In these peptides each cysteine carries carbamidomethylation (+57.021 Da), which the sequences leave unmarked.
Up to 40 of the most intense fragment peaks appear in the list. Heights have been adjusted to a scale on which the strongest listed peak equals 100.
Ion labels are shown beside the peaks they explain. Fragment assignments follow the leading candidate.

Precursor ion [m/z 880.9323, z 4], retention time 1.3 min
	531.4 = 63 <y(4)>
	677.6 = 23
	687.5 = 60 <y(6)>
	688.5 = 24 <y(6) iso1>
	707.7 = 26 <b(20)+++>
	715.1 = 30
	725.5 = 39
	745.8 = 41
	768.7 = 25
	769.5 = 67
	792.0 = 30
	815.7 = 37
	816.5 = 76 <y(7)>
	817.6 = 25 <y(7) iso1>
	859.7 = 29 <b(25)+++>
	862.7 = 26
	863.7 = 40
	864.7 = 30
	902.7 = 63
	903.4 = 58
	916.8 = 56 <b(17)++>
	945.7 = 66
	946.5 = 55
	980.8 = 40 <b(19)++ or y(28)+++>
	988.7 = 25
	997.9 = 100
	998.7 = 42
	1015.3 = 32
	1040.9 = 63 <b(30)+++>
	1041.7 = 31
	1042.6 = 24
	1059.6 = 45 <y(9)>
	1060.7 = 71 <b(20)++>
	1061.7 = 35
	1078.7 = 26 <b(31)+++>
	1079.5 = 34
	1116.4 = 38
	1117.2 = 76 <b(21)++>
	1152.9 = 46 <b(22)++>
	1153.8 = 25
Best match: ARPEQNFLGIEVHSPGVGACLASANEEGVENLR - fairly confident
Elemental formula: C149H238N46O51S
Theoretical neutral mass: 3519.7165 Da
Intensity explained: 42%
Cleavages seen: 11 of 32

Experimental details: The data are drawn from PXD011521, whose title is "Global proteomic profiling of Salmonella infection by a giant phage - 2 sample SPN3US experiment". Enzyme: trypsin. MS/MS acquired on LTQ Orbitrap Velos. Expect fragment mass errors of up to 0.5 m/z.